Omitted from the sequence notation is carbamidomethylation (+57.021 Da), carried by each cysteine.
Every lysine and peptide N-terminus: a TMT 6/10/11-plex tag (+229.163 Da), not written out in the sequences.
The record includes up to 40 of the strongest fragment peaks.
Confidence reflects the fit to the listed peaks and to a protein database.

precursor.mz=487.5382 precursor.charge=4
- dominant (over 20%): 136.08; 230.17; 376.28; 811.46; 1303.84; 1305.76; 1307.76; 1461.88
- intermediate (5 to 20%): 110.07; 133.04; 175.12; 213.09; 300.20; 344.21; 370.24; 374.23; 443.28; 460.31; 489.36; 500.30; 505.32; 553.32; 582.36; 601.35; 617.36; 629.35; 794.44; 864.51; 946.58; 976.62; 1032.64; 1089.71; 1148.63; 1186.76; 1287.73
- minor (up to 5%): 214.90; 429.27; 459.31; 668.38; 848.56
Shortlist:
1) SGINCPIQKDK: high, 99%
PTMs: only the fixed ones | Calculated monoisotopic mass: 1946.1228 Da | Precursor mass error: +0.5 ppm | Share of listed intensity explained: 25% | Bonds covered: 7 of 10 | Protein: NPC intracellular cholesterol transporter 2 (NPC2, P61916) | Location: 95-105 | Order not shown by the fragments: S1-G2, I3-N4, K9-D10
Interpreted peaks:
- 376.28: y1
- 848.56: y3
- 976.62: y4
- 1089.71: y5
- 1186.76: y6
- 374.23: b2
- 601.35: b4
- 459.31: a3
- 133.04: imm(C(cam))
- 230.17: intact tag

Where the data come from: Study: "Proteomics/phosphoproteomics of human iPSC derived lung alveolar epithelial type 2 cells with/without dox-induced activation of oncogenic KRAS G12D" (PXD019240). Species sampled: Homo sapiens. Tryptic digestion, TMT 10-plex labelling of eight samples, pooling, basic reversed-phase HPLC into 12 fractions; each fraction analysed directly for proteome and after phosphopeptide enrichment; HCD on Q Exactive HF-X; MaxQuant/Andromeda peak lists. The peptides come from proteins digested with trypsin. What were the spectra measured on? Q Exactive HF-X. Charge deconvolution was applied to those fragments whose charge was readable.